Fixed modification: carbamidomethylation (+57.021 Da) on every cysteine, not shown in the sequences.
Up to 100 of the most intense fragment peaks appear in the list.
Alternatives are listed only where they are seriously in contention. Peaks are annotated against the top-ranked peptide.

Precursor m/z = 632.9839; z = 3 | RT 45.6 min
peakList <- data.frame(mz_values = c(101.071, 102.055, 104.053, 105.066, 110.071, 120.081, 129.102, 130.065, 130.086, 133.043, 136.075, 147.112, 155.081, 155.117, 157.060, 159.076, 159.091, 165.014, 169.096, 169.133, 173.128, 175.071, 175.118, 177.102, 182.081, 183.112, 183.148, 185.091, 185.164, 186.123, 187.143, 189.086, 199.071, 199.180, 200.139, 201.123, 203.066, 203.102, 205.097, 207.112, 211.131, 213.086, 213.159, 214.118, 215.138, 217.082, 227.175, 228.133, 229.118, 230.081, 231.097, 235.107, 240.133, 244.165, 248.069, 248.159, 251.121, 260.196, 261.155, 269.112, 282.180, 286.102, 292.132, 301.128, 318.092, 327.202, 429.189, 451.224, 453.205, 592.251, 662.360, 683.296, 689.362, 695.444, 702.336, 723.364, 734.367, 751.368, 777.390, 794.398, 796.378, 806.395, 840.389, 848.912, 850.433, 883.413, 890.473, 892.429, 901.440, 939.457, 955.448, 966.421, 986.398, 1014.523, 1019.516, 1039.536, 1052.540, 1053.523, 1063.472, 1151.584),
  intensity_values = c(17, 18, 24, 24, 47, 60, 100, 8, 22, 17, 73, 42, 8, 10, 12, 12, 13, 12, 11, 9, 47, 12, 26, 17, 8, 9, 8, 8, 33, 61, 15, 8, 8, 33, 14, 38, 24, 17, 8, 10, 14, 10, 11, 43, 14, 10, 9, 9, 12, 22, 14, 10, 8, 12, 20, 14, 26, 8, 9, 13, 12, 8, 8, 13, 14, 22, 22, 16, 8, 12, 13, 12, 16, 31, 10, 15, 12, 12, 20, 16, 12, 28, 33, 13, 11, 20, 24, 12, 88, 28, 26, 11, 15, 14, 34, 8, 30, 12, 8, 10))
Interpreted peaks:
y1 +K: 147.112
y2 +T: 248.159
y6: 689.362
y8 +PD: 901.440
y8 2+: 451.224
y9 +I: 1014.523
y10 +H: 1151.584
y15 2+: 848.912
y16 2+ +S: 892.429
b2 +LS: 201.123
b8: 883.413
y1-H2O: 129.102
y1-NH3: 130.086
b2-H2O: 183.112
a2: 173.128
internal PLA: 282.180
internal SEVH: 453.205
E immonium: 102.055
H immonium: 110.071
C(cam) immonium: 133.043
Sequences that fit:
- LSTESEVHIPDCPLATK [confident, 99%]
Modifications: only the fixed ones
Theoretical neutral mass: 1895.9299 Da
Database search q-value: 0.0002
Observed mass: 1895.930 Da

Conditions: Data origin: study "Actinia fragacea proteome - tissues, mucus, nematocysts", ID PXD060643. The sample material stems from Actinia fragacea. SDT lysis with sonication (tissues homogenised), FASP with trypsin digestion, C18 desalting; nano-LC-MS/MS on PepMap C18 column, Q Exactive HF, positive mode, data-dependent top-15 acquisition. Sample details: material: nematocysts; extract: SDT buffer protein extract, trypsin digest. Peptides were produced with trypsin as the protease. The instrument in this experiment was Q Exactive HF.